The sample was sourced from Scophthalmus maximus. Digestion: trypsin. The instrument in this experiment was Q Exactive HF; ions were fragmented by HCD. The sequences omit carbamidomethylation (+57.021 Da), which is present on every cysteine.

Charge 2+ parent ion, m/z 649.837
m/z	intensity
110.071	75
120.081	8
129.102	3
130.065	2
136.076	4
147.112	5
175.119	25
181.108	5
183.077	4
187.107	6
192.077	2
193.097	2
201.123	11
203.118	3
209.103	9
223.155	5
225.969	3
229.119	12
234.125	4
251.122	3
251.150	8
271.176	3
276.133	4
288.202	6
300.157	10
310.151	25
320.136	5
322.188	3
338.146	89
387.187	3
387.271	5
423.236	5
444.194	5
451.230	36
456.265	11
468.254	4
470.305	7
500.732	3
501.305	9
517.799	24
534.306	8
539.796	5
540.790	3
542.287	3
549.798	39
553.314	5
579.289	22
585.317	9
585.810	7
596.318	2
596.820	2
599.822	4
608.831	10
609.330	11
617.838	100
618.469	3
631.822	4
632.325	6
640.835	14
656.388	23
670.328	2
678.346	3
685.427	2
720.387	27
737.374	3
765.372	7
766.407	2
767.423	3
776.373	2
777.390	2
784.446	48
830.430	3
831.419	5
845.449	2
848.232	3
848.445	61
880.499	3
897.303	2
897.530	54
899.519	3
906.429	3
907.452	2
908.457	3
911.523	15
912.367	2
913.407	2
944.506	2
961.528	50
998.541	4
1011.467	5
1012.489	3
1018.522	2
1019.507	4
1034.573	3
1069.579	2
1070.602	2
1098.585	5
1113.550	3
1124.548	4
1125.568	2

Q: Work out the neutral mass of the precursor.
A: Evaluating 2 × (m/z − 1.00728) gives 1297.659 Da.

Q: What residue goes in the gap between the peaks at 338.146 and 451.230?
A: Subtraction gives 113.084, which matches the residue mass of leucine or isoleucine (L/I) (113.084).

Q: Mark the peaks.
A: 175.119 (y1), 288.202 (y2), 387.271 (y3), 534.306 (y4), 720.387 (y5), 848.445 (y6), 961.528 (y7), 1098.585 (y8), 549.798 (y8^2), 585.317 (y9^2), 338.146 (b3), 451.230 (b4), 579.289 (b5), 765.372 (b6), 1011.467 (b8), 1124.548 (b9), 271.176 (y2-NH3), 470.305 (y4-CH4SO), 656.388 (y5-CH4SO), 784.446 (y6-CH4SO), 831.419 (y6-NH3), 897.530 (y7-CH4SO), 944.506 (y7-NH3), 517.799 (y8-CH4SO^2), 553.314 (y9-CH4SO^2), 183.077 (b2-H2O), 320.136 (b3-H2O), 310.151 (a3), 423.236 (a4), 737.374 (a6), 617.838 (prec-CH4SO^2), 640.835 (prec-H2O^2), 181.108 (internal AH-CO), 209.103 (internal AH), 223.155 (internal HL-CO), 251.150 (internal HL), 322.188 (internal AHL), 110.071 (H immonium)

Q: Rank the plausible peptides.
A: [Acetyl]-SAHLQWM[Oxidation]VIR (almost certain)

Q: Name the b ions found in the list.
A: b3, b4, b5, b6, b8 and b9.

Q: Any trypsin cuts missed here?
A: No missed sites.